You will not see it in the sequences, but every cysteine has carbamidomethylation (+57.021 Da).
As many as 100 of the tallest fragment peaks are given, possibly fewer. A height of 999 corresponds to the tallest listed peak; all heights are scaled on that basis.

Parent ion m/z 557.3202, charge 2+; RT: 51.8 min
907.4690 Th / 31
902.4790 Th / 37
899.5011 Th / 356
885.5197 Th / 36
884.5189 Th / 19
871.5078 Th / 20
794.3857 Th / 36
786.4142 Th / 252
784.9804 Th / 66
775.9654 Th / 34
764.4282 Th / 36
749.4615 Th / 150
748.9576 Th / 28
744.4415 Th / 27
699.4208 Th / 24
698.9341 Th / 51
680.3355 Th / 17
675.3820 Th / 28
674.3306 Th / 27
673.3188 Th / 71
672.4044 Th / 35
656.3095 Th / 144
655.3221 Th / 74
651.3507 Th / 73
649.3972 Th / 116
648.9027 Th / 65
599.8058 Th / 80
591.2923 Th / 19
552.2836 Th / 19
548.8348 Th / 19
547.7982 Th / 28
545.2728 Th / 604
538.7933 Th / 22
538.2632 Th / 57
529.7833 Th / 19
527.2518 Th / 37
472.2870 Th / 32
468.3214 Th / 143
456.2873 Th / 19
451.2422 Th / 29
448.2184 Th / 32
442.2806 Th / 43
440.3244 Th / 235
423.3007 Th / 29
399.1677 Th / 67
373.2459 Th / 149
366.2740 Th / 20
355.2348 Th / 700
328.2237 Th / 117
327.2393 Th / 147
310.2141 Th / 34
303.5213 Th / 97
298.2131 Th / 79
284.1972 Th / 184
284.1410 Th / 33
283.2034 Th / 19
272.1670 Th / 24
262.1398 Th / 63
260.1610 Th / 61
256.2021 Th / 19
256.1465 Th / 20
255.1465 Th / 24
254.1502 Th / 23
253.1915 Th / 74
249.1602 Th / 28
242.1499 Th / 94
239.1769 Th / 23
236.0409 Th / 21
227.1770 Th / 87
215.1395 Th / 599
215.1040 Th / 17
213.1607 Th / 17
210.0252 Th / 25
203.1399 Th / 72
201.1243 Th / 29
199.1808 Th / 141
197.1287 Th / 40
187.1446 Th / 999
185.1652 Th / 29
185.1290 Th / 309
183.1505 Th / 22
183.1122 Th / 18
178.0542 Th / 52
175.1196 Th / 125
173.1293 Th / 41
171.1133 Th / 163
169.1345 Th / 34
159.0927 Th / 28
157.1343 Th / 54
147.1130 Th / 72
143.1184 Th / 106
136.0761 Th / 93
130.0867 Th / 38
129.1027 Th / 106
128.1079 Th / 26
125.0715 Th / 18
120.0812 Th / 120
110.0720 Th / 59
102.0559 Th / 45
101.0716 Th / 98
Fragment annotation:
147.1130 → y_1 +K
262.1398 → y_2 +D
448.2184 → y_3 +W
545.2728 → y_4 +P
786.4142 → y_6 +IQ
899.5011 → y_7 +I
215.1395 → b_2 +TL
328.2237 → b_3 +I
129.1027 → y_1-H2O
130.0867 → y_1-NH3
655.3221 → y_5-H2O
656.3095 → y_5-NH3
197.1287 → b_2-H2O
310.2141 → b_3-H2O
423.3007 → b_4-H2O
649.3972 → b_6-NH3
187.1446 → a_2
199.1808 → internal LI-CO
227.1770 → internal LI
242.1499 → internal IQ
256.1465 → internal PW-CO
284.1410 → internal PW
355.2348 → internal IIQ
399.1677 → internal PWD
468.3214 → internal LIIQ
101.0716 → imm(Q)
159.0927 → imm(W)
Hits:
1. TLIIQPWDK [very high]
Mods: none
Monoisotopic mass: 1112.6230 Da
Precursor mass error: +2.6 ppm
Share of listed intensity explained: 56%
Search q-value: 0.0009
From protein: Ribosome-recycling factor (frr, A0ABT6TH82)
Precursor neutral mass: 1112.626 Da

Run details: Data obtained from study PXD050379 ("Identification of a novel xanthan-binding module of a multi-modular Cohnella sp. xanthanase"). Organism of origin: Cohnella sp. Digestion enzyme: trypsin. MS2 spectra: HCD, acquired on Q Exactive HF.